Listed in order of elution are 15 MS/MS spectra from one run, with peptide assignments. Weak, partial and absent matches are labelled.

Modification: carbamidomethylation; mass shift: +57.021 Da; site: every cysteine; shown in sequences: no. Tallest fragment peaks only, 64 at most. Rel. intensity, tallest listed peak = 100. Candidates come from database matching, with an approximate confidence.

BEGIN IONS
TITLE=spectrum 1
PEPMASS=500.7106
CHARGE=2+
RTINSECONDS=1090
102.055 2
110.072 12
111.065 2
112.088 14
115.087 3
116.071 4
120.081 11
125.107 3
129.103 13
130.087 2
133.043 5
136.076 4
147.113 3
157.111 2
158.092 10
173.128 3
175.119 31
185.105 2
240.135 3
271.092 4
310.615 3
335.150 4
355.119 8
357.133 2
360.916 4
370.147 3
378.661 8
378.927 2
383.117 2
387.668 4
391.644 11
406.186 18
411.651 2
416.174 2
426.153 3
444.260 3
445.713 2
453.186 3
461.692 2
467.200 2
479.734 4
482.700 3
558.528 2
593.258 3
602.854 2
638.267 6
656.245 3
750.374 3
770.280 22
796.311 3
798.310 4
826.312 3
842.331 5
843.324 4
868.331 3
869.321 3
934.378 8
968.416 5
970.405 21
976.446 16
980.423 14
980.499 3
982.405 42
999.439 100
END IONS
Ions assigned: no assignments
Proposed peptide: no confident match
Precursor neutral mass: 999.407 Da

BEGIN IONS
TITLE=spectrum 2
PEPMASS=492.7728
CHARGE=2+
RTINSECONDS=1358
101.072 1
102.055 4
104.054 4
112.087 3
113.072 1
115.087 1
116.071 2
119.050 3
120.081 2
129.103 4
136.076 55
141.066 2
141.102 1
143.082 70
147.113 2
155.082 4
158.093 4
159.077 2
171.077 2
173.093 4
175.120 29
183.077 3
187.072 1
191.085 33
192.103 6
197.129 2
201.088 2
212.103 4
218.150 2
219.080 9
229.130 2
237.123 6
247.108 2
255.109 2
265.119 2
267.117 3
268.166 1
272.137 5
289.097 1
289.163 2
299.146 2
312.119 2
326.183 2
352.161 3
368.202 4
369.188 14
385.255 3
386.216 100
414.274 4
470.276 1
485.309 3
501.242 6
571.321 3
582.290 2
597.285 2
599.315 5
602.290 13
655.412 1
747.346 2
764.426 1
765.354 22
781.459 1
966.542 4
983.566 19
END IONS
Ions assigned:
y1: 147.113
y2: 218.150
y4: 414.274
y5: 485.309
y7: 655.412
b2: 201.088
y1-18: 129.103
b2-18: 183.077
b3-18: 312.119
a1: 102.055
a2: 173.093
Proposed peptide: EAEAVAPVAK (confidence 0.80); else anything else (confidence 0.20)
Precursor neutral mass: 983.531 Da
Further peaks fit a co-eluting peptide: SMYTDPNR [z=2] - y1 175.120, b2 219.080, y2 289.163, y3 386.216, y4 501.242, y5 602.290, y6 765.354

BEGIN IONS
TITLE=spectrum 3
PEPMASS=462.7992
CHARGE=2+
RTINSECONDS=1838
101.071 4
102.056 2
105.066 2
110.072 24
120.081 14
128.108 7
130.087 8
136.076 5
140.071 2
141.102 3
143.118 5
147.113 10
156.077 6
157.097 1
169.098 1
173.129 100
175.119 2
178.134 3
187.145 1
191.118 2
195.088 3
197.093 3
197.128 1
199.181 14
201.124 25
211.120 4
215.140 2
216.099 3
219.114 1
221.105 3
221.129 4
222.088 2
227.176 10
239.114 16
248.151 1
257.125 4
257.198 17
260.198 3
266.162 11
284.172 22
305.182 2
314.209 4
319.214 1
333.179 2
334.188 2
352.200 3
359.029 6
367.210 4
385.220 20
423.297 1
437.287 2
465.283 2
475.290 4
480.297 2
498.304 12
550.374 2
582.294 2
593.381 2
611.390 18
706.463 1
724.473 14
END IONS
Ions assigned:
y1: 147.113
y2: 284.172
y3: 385.220
y4: 498.304
y5: 611.390
y6: 724.473
b2: 201.124
b3: 314.209
y1-17: 130.087
y2-18: 266.162
y3-18: 367.210
y4-18: 480.297
y5-18: 593.381
y6-18: 706.463
a2: 173.129
internal-IT-28: 187.145
internal-IT-18: 197.128
internal-II-28: 199.181
internal-TH-28: 211.120
internal-IT: 215.140
internal-TH-18: 221.105
internal-II: 227.176
internal-TH: 239.114
internal-ITH-18: 334.188
internal-ITH: 352.200
internal-LITH: 465.283
imm(H): 110.072
Proposed peptide: SIILITHK (confidence 0.90)
Modifications: none
Precursor neutral mass: 923.584 Da

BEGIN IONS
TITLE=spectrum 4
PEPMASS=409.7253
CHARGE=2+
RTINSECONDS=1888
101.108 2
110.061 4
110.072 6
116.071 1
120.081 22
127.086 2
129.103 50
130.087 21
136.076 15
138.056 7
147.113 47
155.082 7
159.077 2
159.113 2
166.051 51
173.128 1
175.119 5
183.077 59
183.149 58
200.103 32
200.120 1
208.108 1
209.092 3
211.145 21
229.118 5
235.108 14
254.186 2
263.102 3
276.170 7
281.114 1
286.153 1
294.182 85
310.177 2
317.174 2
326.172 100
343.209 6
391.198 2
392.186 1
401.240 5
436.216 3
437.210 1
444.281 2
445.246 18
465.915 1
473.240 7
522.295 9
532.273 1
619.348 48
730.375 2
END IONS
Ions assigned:
y1: 147.113
y2: 294.182
y4: 522.295
y5: 619.348
y5(2+): 310.177
b2: 200.103
y1-18: 129.103
y1-17: 130.087
y2-18: 276.170
y3-18: 391.198
y3-17: 392.186
y6-17: 730.375
b2-17: 183.077
internal-PI-28: 183.149
internal-PI: 211.145
internal-ID: 229.118
internal-DF-28: 235.108
internal-DF: 263.102
internal-PID: 326.172
internal-PIDF: 473.240
imm(K): 101.108
imm(F): 120.081
Proposed peptide: AQPIDFK (confidence 0.65); else anything else (confidence 0.35)
Precursor neutral mass: 817.436 Da

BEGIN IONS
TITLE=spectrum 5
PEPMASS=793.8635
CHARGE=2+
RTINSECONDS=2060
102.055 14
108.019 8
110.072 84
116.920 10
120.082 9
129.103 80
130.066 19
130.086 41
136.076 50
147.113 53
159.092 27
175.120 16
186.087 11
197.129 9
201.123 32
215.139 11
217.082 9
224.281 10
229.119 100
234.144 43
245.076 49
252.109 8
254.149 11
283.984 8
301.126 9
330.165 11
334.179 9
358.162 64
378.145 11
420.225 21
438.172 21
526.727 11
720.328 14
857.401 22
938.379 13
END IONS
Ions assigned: no assignments
Proposed peptide: unknown
Precursor neutral mass: 1585.712 Da

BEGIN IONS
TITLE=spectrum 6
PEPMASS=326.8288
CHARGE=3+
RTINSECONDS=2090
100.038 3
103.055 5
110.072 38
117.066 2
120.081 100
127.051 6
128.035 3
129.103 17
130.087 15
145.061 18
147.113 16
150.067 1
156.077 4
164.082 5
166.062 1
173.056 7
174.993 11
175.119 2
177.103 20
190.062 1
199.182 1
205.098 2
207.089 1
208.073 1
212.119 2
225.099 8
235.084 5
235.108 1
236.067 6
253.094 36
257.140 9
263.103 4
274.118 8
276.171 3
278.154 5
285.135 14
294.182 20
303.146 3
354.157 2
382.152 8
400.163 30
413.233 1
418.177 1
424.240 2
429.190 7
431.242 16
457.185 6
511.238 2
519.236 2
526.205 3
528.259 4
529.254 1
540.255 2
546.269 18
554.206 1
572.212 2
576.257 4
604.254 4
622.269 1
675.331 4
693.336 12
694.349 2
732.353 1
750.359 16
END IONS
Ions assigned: no assignments
Proposed peptide: unidentified
Precursor neutral mass: 977.465 Da

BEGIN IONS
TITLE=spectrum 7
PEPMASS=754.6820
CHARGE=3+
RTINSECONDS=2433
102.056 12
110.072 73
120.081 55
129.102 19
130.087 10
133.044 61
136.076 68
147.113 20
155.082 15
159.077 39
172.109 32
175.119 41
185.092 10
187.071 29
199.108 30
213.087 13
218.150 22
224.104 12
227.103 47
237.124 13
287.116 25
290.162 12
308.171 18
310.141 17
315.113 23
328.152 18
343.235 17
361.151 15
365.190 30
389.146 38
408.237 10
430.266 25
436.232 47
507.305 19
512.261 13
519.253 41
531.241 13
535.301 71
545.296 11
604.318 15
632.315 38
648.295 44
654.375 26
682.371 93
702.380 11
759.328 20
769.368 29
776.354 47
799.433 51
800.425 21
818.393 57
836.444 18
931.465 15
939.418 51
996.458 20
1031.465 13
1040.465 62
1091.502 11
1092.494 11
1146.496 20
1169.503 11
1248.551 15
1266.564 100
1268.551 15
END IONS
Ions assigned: no assignments
Proposed peptide: unknown
Precursor neutral mass: 2261.024 Da

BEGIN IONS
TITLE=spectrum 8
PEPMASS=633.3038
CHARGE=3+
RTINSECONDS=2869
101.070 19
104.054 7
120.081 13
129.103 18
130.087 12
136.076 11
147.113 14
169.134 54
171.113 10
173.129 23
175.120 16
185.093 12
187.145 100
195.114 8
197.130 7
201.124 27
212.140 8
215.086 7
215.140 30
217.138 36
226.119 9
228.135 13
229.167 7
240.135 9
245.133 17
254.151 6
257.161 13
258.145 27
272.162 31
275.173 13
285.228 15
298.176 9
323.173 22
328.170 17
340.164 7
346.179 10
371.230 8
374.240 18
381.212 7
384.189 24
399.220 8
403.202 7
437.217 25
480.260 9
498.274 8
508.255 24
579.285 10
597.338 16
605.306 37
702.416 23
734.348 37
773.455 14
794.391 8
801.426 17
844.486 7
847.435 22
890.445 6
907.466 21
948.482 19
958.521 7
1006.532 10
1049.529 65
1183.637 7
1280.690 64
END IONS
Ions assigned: no assignments
Proposed peptide: not identified
Precursor neutral mass: 1896.890 Da
Some peaks fit a peptide that may have been co-isolated: TITTLEGFPER [z=2] - y1 175.120, b2 215.140, y5 605.306, y6 734.348, y7 847.435, y8 948.482, y9 1049.529

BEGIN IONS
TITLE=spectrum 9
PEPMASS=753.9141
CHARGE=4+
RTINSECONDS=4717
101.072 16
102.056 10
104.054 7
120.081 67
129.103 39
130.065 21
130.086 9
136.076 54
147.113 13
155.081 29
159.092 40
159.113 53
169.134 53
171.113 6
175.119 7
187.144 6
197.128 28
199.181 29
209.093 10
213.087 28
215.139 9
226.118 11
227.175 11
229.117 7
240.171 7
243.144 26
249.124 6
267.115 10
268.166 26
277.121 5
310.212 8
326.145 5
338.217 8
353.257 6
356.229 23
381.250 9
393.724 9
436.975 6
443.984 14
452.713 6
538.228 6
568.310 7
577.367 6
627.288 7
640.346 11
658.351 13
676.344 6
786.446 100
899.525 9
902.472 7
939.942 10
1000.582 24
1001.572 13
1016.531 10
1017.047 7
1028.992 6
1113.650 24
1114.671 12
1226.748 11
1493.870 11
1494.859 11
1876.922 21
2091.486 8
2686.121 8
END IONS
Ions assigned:
y1: 147.113
y7: 786.446
y7(2+): 393.724
y8: 899.525
y9: 1000.582
y10: 1113.650
y11: 1226.748
b2: 243.144
b3: 356.229
b5: 568.310
y1-18: 129.103
y1-17: 130.086
b2-17: 226.118
b3-18: 338.217
internal-PGI: 268.166
internal-PNN: 326.145
internal-PGII: 381.250
internal-PDPNN: 538.228
imm(E): 102.056
imm(W): 159.092
Proposed peptide: NKLPDPNNPDWVEPGIILTIPSLRGEK (confidence 0.90)
Modifications: none
Precursor neutral mass: 3011.627 Da

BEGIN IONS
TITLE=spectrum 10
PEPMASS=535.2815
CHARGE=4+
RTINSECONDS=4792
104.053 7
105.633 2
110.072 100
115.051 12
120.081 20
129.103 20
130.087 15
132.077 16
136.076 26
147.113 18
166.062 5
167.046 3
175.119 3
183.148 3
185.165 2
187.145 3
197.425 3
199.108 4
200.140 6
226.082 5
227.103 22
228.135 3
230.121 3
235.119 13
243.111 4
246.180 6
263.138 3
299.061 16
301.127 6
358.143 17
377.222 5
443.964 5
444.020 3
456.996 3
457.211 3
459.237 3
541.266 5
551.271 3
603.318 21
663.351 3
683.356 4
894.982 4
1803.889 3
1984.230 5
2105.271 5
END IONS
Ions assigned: no assignments
Proposed peptide: no peptide assigned
Precursor neutral mass: 2137.097 Da

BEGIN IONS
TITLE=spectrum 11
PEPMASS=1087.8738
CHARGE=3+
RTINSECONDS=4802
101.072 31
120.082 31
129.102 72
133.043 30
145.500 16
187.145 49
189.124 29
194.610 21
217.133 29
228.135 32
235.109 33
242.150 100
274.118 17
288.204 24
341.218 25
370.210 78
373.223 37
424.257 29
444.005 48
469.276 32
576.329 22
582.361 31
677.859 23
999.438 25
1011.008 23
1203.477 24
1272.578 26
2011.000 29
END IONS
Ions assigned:
y2: 189.124
y6: 576.329
b3: 242.150
b4: 370.210
b5: 469.276
b6: 582.361
a2: 101.072
internal-IQV: 341.218
internal-PFK: 373.223
imm(F): 120.082
imm(C(cam)): 133.043
Proposed peptide: AGIQVICAGGTDLNNLDNILNDCPFKGTTIG (confidence 0.60); else anything else (confidence 0.40)
Precursor neutral mass: 3260.600 Da

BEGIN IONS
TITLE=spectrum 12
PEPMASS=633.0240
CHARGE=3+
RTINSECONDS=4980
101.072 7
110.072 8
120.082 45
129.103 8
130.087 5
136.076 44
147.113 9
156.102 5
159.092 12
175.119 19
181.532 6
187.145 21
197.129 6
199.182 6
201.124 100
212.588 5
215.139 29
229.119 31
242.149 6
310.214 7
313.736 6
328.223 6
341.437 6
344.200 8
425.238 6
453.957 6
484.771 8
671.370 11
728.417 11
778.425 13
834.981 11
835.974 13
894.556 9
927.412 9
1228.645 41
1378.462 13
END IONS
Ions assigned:
y1: 175.119
y5(2+): 344.200
y10: 1228.645
y11(2+): 671.370
y13(2+): 778.425
y14(2+): 834.981
b2: 229.119
b4-18: 425.238
a2: 201.124
internal-IT-28: 187.145
internal-IT-18: 197.129
internal-IT: 215.139
internal-IQ: 242.149
internal-IIT-18: 310.214
internal-IIT: 328.223
imm(Q): 101.072
Proposed peptide: DIITLLIQNADINRER (confidence 0.90)
Modifications: none
Precursor neutral mass: 1896.050 Da

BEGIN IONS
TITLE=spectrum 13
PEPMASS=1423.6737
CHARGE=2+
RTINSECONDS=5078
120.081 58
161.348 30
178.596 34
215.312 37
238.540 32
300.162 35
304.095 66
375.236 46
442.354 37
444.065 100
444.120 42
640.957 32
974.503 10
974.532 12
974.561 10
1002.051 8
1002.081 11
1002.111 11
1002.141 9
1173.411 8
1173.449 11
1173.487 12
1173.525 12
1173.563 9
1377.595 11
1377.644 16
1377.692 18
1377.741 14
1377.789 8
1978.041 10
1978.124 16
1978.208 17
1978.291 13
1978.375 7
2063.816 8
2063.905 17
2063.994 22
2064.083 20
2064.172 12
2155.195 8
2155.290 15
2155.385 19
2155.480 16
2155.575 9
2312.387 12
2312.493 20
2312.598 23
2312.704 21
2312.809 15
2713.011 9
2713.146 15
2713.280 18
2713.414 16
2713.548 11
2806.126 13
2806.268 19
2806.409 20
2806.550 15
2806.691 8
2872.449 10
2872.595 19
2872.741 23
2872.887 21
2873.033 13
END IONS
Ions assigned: no assignments
Proposed peptide: no reliable match
Precursor neutral mass: 2845.333 Da

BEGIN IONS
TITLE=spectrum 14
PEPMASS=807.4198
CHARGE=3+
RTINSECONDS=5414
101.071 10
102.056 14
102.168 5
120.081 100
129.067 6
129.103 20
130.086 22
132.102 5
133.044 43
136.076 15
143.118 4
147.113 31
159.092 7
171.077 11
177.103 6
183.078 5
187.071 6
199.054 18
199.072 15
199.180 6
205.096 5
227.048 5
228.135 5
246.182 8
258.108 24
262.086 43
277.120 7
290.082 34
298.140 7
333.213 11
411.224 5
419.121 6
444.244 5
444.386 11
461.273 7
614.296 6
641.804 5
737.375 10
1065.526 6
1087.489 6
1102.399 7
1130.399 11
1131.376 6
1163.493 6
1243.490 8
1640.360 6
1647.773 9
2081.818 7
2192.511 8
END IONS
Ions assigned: no assignments
Proposed peptide: none found
Precursor neutral mass: 2419.238 Da

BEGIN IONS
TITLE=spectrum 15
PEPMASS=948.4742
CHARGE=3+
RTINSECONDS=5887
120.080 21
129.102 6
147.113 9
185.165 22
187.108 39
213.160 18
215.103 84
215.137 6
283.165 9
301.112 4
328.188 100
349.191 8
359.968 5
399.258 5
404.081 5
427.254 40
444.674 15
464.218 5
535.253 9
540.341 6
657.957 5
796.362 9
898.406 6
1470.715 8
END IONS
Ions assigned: no assignments
Proposed peptide: no reliable match
Precursor neutral mass: 2842.401 Da
Some peaks fit a peptide that may have been co-isolated: DVLVLLTDMTNFADAMK [z=2] - y1 147.113, b2 215.103, b3 328.188, y3 349.191, b4 427.254, y4 464.218, y5 535.253, b5 540.341, y7 796.362

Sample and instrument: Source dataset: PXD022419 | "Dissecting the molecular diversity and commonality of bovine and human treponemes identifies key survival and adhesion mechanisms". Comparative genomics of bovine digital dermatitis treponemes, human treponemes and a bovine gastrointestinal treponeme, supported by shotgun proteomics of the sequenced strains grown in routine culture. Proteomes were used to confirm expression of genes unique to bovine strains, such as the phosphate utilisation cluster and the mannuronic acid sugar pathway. Peptides were generated by digestion with trypsin. MS used: Q Exactive.